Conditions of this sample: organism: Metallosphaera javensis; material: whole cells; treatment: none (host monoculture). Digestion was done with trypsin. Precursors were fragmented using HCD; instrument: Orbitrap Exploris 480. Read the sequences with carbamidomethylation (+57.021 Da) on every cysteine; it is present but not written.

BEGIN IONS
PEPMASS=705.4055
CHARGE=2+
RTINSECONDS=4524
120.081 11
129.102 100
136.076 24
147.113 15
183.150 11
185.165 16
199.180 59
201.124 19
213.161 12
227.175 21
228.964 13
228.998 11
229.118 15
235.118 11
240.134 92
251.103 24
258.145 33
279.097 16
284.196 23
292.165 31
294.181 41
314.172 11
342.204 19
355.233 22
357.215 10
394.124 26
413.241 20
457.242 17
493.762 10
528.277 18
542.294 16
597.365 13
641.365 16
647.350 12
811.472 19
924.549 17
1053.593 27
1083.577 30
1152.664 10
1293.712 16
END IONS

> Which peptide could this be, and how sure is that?
GSLVEIAVIAYKF
Est. probability: 99%

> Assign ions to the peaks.
- 240.13: b3-H2O
- 294.18: y2
- 258.15: b3
- 1053.59: y9
- 136.08: immonium Y
- 284.20: internal IAV
- 355.23: internal AVIA
- 413.24: internal VEIA
- 342.20: internal LVE
- 811.47: y7
- 528.28: y4
- 457.24: y3
- 924.55: y8
- 641.37: y5
- 120.08: immonium F
- 314.17: internal EIA
- 357.22: b4
- 1152.66: y10

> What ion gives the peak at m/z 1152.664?
That's y10 at m/z 1152.664, in other words the last 10 residues (VEIAVIAYKF), charge 1+.

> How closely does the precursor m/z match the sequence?
By calculation the m/z is 705.4056, which means an error of -0.1 ppm.

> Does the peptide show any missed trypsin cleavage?
Cleavage did not occur after K12; the total is 1.

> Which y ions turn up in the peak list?
y2, y3, y4, y5, y7, y8, y9 and y10.